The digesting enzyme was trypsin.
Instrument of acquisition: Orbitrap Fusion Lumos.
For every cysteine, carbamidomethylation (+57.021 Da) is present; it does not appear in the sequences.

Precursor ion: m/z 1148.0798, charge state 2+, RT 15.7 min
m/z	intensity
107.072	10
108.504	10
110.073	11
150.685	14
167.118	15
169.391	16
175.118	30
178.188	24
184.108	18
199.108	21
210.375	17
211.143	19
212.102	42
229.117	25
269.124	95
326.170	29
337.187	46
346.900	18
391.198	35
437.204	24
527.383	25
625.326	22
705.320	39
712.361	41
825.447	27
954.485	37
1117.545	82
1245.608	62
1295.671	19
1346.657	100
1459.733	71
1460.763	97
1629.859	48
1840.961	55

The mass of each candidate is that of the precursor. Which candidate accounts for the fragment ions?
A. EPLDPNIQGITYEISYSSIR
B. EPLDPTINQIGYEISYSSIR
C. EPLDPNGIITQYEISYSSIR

EPLDPNGIITQYEISYSSIR, option C.

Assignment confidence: confident, 99%
Identified fragments:
* 175.118 = y1
* 184.108 = int(PN-28)
* 199.108 = a2
* 211.143 = int(PL)
* 212.102 = int(PN)
* 229.117 = int(LD)
* 269.124 = int(PNG)
* 326.170 = int(PLD)
* 437.204 = b4-18
* 625.326 = y5
* 705.320 = b7-18
* 712.361 = y6
* 825.447 = y7
* 954.485 = y8
* 1117.545 = y9
* 1245.608 = y10
* 1346.657 = y11
* 1459.733 = y12
* 1629.859 = y14
* 1840.961 = y16